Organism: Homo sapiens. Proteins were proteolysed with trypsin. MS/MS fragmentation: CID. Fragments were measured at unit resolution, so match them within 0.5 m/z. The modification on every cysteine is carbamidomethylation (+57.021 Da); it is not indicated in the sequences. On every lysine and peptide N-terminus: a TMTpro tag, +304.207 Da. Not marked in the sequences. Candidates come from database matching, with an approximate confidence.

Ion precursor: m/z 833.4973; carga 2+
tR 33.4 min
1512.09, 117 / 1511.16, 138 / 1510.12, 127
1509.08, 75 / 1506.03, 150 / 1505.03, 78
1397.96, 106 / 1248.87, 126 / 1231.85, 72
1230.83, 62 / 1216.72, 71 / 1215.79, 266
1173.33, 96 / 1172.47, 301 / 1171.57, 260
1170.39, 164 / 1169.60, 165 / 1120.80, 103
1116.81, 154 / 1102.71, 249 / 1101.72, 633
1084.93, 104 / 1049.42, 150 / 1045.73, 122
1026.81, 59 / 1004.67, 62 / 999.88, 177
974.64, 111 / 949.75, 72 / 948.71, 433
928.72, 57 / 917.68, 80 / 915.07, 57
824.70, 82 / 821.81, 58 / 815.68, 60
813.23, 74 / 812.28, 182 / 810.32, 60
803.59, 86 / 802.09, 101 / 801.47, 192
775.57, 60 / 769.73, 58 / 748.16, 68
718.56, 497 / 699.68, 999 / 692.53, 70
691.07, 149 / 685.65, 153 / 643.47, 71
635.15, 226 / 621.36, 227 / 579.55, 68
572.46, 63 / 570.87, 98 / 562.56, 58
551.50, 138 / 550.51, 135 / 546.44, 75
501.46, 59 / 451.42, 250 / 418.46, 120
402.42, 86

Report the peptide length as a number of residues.
It contains 11 residues.

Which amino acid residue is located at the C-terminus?
K (lysine).

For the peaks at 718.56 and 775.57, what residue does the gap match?
Peak-to-peak difference 57.01; matches glycine (G), residue mass 57.02.

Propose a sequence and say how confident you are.
IQGDGAQAAVK [99%]

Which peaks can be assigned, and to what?
b1	418.46
y1	451.42
b2	546.44
y2	550.51
y4	692.53
b4	718.56
b5	775.57
y5-NH3	803.59
precursor-H2O++	824.70
y7	948.71
y7 isotope	949.75
b7	974.64
b8 or y8-H2O	1045.73
b9	1116.81
y9	1120.80
b10	1215.79
b10 isotope	1216.72
y10-H2O	1230.83
y10-NH3	1231.85
y10	1248.87